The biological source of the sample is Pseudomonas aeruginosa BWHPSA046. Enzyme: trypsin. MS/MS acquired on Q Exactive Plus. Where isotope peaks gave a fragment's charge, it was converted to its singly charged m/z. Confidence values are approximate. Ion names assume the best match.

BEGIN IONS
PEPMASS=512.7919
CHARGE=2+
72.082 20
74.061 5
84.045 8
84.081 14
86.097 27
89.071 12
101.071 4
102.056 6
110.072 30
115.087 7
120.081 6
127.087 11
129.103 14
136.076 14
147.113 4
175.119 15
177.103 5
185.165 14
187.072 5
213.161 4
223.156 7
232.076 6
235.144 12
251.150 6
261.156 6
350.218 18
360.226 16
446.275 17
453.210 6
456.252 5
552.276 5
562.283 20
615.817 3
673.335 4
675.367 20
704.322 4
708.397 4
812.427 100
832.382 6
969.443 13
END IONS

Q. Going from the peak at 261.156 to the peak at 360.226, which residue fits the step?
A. The gap amounts to 99.070; the matching residue is valine (V) at residue mass 99.068.

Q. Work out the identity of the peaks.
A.
ion	m/z
y8+	812.427
Imm-H	110.072
Imm-L/I	86.097
Imm-V	72.082
y6+	562.283
y7+	675.367
b3+	350.218
y4+	360.226
a2+	185.165
Imm-K-NH3	84.081
y1-H2O+	129.103
internal HI-CO	223.156
internal HISD	453.210
internal HI	251.150
y3+	261.156
y9++	456.252
b2+	213.161
y1+	147.113

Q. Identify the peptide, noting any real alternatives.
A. IVHISDVGGK
How sure: almost certain
Competing matches: -

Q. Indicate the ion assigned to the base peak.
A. m/z 812.427 represents y8+, namely the last 8 residues (HISDVGGK), charge 1+.

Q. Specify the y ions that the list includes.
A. y1, y3, y4, y6, y7, y8 and y9.

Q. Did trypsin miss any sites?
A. It has none.

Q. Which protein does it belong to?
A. 3-hydroxydecanoyl-[acyl-carrier-protein] dehydratase (fabA, O33877), residues 39 to 48.